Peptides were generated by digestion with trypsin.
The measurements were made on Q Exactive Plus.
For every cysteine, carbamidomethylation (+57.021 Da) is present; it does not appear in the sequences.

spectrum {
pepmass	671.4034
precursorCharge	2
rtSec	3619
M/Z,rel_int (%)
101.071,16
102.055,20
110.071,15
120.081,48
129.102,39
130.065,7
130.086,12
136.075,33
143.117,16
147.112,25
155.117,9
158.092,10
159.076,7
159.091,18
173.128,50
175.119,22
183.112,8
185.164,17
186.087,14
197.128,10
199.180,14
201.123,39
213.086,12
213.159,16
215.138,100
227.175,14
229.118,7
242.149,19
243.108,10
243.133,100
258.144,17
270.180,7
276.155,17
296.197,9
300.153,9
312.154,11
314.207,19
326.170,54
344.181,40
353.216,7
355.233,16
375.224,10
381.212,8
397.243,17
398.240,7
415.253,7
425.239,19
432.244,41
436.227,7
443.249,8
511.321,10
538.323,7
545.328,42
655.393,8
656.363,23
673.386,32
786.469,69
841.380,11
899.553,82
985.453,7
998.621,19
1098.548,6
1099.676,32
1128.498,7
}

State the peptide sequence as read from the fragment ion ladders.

In neutral form, the 2+ precursor at m/z 671.4034 has a mass of 1340.792 Da.

Here is the y series, read from the C-terminus and starting from water plus a proton (19.018):
y1 147.112: +128.094 = K
y2 276.155: +129.043 = E
y3 375.224: +99.069 = V
y4 432.244: +57.020 = G
y5 545.328: +113.084 = L/I
y6 673.386: +128.058 = Q
y7 786.469: +113.083 = L/I
y8 899.553: +113.084 = L/I
y9 998.621: +99.068 = V
y10 1099.676: +101.055 = T
Between the last y ion and the whole peptide (MH+): 242.12 = possibly E + L/I, or K + N

b-ion ladder, read starting at the N-terminus, from a single proton (1.007):
b2 243.133: +242.126 = possibly E + L/I, or K + N
b3 344.181: +101.048 = T
b4 443.249: +99.068 = V

These steps get as far as {242.126}TVLLQLGVEK, leaving the gaps open. Leu and Ile weigh the same, so both are written L.

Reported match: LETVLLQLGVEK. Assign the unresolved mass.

242.126 = LE (calculated 242.127)
Its calculated mass is 1340.792 Da, and the precursor gives 1340.792.

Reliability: firm, 99%
Assigned peaks: 215.138 = a2, 243.133 = b2, 899.553 = y8, 786.469 = y7, 326.170 = b3-H2O, 173.128 = int. TV-CO, 545.328 = y5, 432.244 = y4, 344.181 = b3, 129.102 = y1-H2O, 201.123 = int. TV, 1099.676 = y10, 673.386 = y6, 147.112 = y1, 656.363 = y6-NH3, 102.055 = imm. E, 242.149 = int. LQ, 998.621 = y9, 314.207 = int. TVL, 425.239 = b4-H2O, 258.144 = y2-H2O, 185.164 = int. VL-CO, 276.155 = y2, 101.071 = imm. Q, 355.233 = int. LLQ, 213.159 = int. VL, 199.180 = int. LL-CO, 227.175 = int. LL, 130.086 = y1-NH3, 375.224 = y3, 296.197 = int. TVL-H2O, 443.249 = b4, 183.112 = int. TV-H2O, 538.323 = b5-H2O, 415.253 = a4, 398.240 = int. QLGV, 229.118 = int. VE, 270.180 = int. LGV